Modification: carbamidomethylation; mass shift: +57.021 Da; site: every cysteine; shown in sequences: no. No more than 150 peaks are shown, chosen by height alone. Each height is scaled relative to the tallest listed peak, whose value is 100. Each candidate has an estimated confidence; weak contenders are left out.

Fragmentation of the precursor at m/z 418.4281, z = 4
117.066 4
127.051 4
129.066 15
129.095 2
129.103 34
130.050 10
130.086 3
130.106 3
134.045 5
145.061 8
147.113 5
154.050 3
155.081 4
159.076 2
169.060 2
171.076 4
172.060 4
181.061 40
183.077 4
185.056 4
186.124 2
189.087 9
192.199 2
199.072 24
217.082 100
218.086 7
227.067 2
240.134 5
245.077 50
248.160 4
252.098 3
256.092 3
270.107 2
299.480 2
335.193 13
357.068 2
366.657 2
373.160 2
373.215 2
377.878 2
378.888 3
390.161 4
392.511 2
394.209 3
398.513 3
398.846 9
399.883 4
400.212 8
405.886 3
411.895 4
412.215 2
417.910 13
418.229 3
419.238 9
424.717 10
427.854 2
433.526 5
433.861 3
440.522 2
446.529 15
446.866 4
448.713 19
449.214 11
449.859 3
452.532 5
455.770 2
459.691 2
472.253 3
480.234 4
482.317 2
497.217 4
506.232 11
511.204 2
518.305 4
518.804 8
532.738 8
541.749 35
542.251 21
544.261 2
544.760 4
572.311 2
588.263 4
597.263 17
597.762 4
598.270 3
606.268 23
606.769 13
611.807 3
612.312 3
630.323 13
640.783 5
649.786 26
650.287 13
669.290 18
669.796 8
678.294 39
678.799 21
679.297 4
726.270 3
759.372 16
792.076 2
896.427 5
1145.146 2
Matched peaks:
147.113	y1
248.160	y2
335.193	y3
472.253	y4
630.323	y6
759.372	y7
896.427	y8
448.713	y8(2+)
299.480	y8(3+)
506.232	y9(2+)
541.749	y10(2+)
606.268	y11(2+)
649.786	y12(2+)
433.526	y12(3+)
678.294	y13(2+)
452.532	y13(3+)
245.077	b2
129.103	y1-H2O
130.086	y1-NH3
497.217	y9-H2O(2+)
532.738	y10-H2O(2+)
597.263	y11-H2O(2+)
640.783	y12-H2O(2+)
669.290	y13-H2O(2+)
227.067	b2-H2O
217.082	a2
117.066	GS-CO internal
127.051	GS-H2O internal
129.066	AG internal
145.061	GS internal
159.076	GT internal
171.076	ST-H2O internal
189.087	ST internal
130.106	y1-H2O isotope
218.086	a2 isotope
433.861	y12(3+) isotope
449.214	y8(2+) isotope
542.251	y10(2+) isotope
597.762	y11-H2O(2+) isotope
606.769	y11(2+) isotope
650.287	y12(2+) isotope
669.796	y13-H2O(2+) isotope
678.799	y13(2+) isotope
679.297	y13(2+) 2nd isotope
Putative peptide: DEAGSEADHEGTHSTK
How sure: 0.99
Not ruled out: none
Bonds covered: 13 of 15
Source protein: Fibrinogen alpha chain (FGA, P02671)

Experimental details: Source species: Homo sapiens. Recorded for this sample: material: breast milk. Precursor fragmentation: HCD.